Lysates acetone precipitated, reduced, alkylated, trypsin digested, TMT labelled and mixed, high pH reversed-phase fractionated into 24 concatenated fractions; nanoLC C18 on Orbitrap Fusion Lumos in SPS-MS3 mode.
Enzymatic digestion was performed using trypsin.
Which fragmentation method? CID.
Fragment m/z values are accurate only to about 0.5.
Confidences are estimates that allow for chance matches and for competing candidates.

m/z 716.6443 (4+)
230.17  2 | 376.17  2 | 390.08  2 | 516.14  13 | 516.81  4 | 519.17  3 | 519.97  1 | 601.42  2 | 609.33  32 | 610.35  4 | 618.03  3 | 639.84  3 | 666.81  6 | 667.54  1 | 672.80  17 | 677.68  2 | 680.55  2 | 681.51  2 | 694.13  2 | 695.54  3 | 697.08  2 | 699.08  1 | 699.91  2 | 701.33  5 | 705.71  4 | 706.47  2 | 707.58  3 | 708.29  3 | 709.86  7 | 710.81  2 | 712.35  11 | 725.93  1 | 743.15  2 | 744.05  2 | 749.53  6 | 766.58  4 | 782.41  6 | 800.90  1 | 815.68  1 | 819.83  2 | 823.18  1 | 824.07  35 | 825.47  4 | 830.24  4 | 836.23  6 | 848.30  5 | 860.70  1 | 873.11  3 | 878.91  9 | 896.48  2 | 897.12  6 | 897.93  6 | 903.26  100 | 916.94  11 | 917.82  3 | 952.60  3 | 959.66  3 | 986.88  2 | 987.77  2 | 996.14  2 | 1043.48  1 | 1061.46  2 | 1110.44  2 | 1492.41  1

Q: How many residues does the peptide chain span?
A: It has 19 residues.

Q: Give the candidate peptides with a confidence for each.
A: [TMT6plex]-C[Carbamidomethyl]EVTEVNK[TMT6plex]LDGEASINNRK[TMT6plex]
Conf.: firm, 99%

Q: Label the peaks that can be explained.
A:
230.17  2 [unknown] | 376.17  2 [y1] | 390.08  2 [b1] | 516.14  13 [y7++] | 516.81  4 [unknown] | 519.17  3 [b2] | 519.97  1 [unknown] | 601.42  2 [unknown] | 609.33  32 [y9++] | 610.35  4 [unknown] | 618.03  3 [unknown] | 639.84  3 [y13+++] | 666.81  6 [unknown] | 667.54  1 [unknown] | 672.80  17 [y14+++] | 677.68  2 [unknown] | 680.55  2 [unknown] | 681.51  2 [unknown] | 694.13  2 [unknown] | 695.54  3 [unknown] | 697.08  2 [unknown] | 699.08  1 [unknown] | 699.91  2 [unknown] | 701.33  5 [b4-H2O] | 705.71  4 [unknown] | 706.47  2 [unknown] | 707.58  3 [unknown] | 708.29  3 [unknown] | 709.86  7 [unknown] | 710.81  2 [unknown] | 712.35  11 [precursor-H2O++++] | 725.93  1 [unknown] | 743.15  2 [unknown] | 744.05  2 [unknown] | 749.53  6 [y16+++] | 766.58  4 [b9++] | 782.41  6 [unknown] | 800.90  1 [unknown] | 815.68  1 [unknown] | 819.83  2 [unknown] | 823.18  1 [unknown] | 824.07  35 [b10++] | 825.47  4 [unknown] | 830.24  4 [unknown] | 836.23  6 [unknown] | 848.30  5 [b5] | 860.70  1 [unknown] | 873.11  3 [unknown] | 878.91  9 [unknown] | 896.48  2 [unknown] | 897.12  6 [unknown] | 897.93  6 [unknown] | 903.26  100 [unknown] | 916.94  11 [b12++] | 917.82  3 [unknown] | 952.60  3 [b13++] | 959.66  3 [unknown] | 986.88  2 [unknown] | 987.77  2 [unknown] | 996.14  2 [b14++] | 1043.48  1 [unknown] | 1061.46  2 [unknown] | 1110.44  2 [unknown] | 1492.41  1 [unknown]

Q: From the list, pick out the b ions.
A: b1, b2, b5, b9, b10, b12, b13 and b14.

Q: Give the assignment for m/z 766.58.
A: m/z 766.58 is b9++: the first 9 residues (CEVTEVNKL), charge 2+.

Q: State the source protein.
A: Activator of 90 kDa heat shock protein ATPase homolog 1 (Ahsa1, Q8BK64), residues 56 to 74.